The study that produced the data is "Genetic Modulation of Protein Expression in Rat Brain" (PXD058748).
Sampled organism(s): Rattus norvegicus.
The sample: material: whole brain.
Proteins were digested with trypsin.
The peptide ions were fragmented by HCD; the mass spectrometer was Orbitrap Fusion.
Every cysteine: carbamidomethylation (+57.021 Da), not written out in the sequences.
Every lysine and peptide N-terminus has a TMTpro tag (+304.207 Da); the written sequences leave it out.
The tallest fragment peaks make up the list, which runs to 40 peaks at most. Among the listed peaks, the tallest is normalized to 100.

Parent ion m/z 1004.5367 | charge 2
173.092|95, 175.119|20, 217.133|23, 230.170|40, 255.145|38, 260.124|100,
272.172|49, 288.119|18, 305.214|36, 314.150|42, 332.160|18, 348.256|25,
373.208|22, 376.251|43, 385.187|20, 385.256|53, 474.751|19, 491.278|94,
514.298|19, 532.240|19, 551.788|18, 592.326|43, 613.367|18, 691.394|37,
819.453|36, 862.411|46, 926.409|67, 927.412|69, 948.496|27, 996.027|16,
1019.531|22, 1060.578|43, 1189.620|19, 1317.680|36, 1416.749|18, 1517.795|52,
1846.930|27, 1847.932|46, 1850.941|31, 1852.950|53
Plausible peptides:
1. ADTVQEATFQVELPR: 99%
PTMs: only the fixed ones; Monoisotopic mass: 2007.0598 Da; Precursor mass error: -0.5 ppm; Share of listed intensity explained: 55%; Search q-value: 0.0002; Species: Rattus norvegicus; Observed mass: 2007.059 Da
Annotation:
- 173.092: internal AT
- 491.278: b2
- 385.256: y3
- 1517.795: y13
- 272.172: y2
- 592.326: b3
- 376.251: b1
- 1060.578: y9
- 255.145: y2-NH3
- 691.394: b4
- 1317.680: y11
- 819.453: b5
- 305.214: intact tag
- 948.496: b6
- 348.256: a1
- 1019.531: b7
- 175.119: y1
- 1189.620: y10
- 514.298: y4
- 613.367: y5
- 1416.749: y12
- 996.027: precursor-NH3 2+